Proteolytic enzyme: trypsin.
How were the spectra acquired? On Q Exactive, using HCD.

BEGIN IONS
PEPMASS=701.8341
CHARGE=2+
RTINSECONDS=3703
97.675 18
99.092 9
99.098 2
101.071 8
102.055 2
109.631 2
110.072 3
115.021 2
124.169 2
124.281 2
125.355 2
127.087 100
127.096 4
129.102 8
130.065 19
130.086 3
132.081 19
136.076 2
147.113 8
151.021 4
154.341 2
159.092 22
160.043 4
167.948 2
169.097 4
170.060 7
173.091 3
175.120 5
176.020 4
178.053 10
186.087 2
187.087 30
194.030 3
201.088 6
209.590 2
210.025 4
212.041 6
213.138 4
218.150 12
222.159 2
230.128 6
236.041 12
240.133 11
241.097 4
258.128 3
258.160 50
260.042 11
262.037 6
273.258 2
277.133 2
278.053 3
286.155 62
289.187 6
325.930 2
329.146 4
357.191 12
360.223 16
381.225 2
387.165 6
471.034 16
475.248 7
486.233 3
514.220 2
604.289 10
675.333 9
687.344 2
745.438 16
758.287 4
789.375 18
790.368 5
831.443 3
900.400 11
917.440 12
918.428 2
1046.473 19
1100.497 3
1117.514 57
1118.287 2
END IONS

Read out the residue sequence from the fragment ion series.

The precursor sits at m/z 701.8341 with charge 2+, so the neutral mass is 1401.654 Da.

y series, reading in from the C-terminus, initial value water plus a proton (19.018):
y1 147.113: +128.095 = K
y2 218.150: +71.037 = A
y3 289.187: +71.037 = A
y4 360.223: +71.036 = A
y5 475.248: +115.025 = D
y6 604.289: +129.041 = E
y7 675.333: +71.044 = A
y8 789.375: +114.042 = N
y9 917.440: +128.065 = Q
y10 1046.473: +129.033 = E
y11 1117.514: +71.041 = A
Subtracting the last y ion from MH+: 285.15 = a gap, perhaps E + R, or V + W

From a start of one proton (1.007), the b ions read from the N-terminal end:
b2 286.155: +285.148 = a gap, perhaps E + R, or V + W
b3 357.191: +71.036 = A
b4 486.233: +129.042 = E

The steps fix {285.148}AEQNAEDAAAK, where a mass stands for residues that they leave open.

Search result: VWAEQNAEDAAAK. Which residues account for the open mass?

Gap 285.148 -> VW (285.148)
Its calculated mass is 1401.652 Da, and the precursor gives 1401.654.

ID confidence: 99%
Labelled peaks: imm Q 101.071, imm E 102.055, y1-H2O 129.102, y1-NH3 130.086, y1 147.113, imm W 159.092, internal AE-CO 173.091, internal NA 186.087, internal AE 201.088, y2 218.150, a2 258.160, b2 286.155, y3 289.187, internal AEQ 329.146, b3 357.191, y4 360.223, internal WAE 387.165, y5 475.248, b4 486.233, y6 604.289, y7 675.333, y8 789.375, y9-NH3 900.400, y9 917.440, y10 1046.473, y11-NH3 1100.497, y11 1117.514